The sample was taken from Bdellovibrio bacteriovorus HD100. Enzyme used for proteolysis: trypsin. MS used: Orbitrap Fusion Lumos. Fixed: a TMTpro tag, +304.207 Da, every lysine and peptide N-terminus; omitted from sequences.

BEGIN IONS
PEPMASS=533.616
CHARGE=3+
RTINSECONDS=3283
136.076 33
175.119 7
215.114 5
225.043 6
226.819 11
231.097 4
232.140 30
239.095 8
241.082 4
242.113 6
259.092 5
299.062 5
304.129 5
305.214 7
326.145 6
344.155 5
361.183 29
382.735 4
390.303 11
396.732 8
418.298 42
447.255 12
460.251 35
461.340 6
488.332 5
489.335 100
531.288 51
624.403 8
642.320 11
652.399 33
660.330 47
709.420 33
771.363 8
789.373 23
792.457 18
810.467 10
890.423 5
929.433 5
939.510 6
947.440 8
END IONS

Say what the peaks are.
imm(Y): 136.076
y1: 175.119
y2-NH3: 215.114
internal TE: 231.097
y2: 232.140
internal EE-H2O: 241.082
internal EE: 259.092
whole tag: 305.214
y3-NH3: 344.155
y3: 361.183
a1: 390.303
b1: 418.298
y4: 460.251
a2: 461.340
b2: 489.335
y5: 531.288
a3: 624.403
y6-H2O: 642.320
b3: 652.399
y6: 660.330
b4: 709.420
y7-H2O: 771.363
y7: 789.373
b5-H2O: 792.457
b5: 810.467
y8: 890.423
y9-H2O: 929.433
b6: 939.510
y9: 947.440

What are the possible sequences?
1) LAYGTEEAVEGR [0.99]

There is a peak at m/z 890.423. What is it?
Identity of m/z 890.423: y8 - the last 8 residues (TEEAVEGR), charge 1+.